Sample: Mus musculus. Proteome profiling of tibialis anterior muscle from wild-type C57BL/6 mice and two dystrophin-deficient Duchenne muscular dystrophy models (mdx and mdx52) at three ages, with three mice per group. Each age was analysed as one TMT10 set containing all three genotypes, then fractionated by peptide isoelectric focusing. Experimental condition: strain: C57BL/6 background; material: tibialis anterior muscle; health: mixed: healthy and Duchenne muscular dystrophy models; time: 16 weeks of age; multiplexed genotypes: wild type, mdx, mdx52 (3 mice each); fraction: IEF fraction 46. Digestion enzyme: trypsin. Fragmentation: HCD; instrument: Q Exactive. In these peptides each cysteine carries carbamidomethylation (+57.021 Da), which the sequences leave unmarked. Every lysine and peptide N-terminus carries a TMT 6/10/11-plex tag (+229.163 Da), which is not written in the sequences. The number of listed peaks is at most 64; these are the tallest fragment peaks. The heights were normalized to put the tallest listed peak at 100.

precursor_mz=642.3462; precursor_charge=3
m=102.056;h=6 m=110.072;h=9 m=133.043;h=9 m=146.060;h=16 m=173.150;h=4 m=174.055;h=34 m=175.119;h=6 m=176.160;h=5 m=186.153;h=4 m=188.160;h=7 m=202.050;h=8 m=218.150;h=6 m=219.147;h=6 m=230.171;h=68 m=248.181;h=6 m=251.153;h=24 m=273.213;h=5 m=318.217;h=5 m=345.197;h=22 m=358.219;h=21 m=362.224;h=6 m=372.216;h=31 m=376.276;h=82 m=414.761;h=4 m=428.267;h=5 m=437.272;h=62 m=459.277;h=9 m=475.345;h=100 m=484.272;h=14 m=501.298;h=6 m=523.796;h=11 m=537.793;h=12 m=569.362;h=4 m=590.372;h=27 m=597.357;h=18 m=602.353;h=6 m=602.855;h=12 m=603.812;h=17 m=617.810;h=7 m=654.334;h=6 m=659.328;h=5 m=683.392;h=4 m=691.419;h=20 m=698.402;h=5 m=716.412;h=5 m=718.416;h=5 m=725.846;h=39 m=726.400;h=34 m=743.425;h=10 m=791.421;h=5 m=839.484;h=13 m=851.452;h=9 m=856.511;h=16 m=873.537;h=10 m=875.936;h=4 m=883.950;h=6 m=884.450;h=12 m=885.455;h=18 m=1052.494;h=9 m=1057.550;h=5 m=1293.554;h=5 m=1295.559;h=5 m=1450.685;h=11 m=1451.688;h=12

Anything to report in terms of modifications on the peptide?
Yes. Reportable: dioxidation on W6.

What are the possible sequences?
DRLELW[+31.9898]CTDVK - 0.90

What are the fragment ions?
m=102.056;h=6 [imm. E] m=110.072;h=9 [?] m=133.043;h=9 [imm. C(cam)] m=146.060;h=16 [?] m=173.150;h=4 [?] m=174.055;h=34 [?] m=175.119;h=6 [?] m=176.160;h=5 [?] m=186.153;h=4 [?] m=188.160;h=7 [?] m=202.050;h=8 [?] m=218.150;h=6 [?] m=219.147;h=6 [?] m=230.171;h=68 [intact tag] m=248.181;h=6 [?] m=251.153;h=24 [b2++] m=273.213;h=5 [?] m=318.217;h=5 [?] m=345.197;h=22 [b1] m=358.219;h=21 [?] m=362.224;h=6 [?] m=372.216;h=31 [b4++] m=376.276;h=82 [y1] m=414.761;h=4 [?] m=428.267;h=5 [?] m=437.272;h=62 [?] m=459.277;h=9 [?] m=475.345;h=100 [y2] m=484.272;h=14 [b2-NH3] m=501.298;h=6 [b2] m=523.796;h=11 [?] m=537.793;h=12 [b6++] m=569.362;h=4 [?] m=590.372;h=27 [y3] m=597.357;h=18 [b3-NH3] m=602.353;h=6 [?] m=602.855;h=12 [?] m=603.812;h=17 [?] m=617.810;h=7 [b7++] m=654.334;h=6 [?] m=659.328;h=5 [b8-H2O++] m=683.392;h=4 [?] m=691.419;h=20 [y4] m=698.402;h=5 [?] m=716.412;h=5 [?] m=718.416;h=5 [?] m=725.846;h=39 [b9++] m=726.400;h=34 [b4-NH3] m=743.425;h=10 [b4] m=791.421;h=5 [?] m=839.484;h=13 [b5-NH3] m=851.452;h=9 [y5] m=856.511;h=16 [b5] m=873.537;h=10 [?] m=875.936;h=4 [?] m=883.950;h=6 [?] m=884.450;h=12 [?] m=885.455;h=18 [?] m=1052.494;h=9 [y6-NH3] m=1057.550;h=5 [b6-NH3] m=1293.554;h=5 [?] m=1295.559;h=5 [?] m=1450.685;h=11 [b9] m=1451.688;h=12 [b9 isotope]

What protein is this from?
26S proteasome non-ATPase regulatory subunit 13 (Psmd13, Q9WVJ2), residues 351 to 361.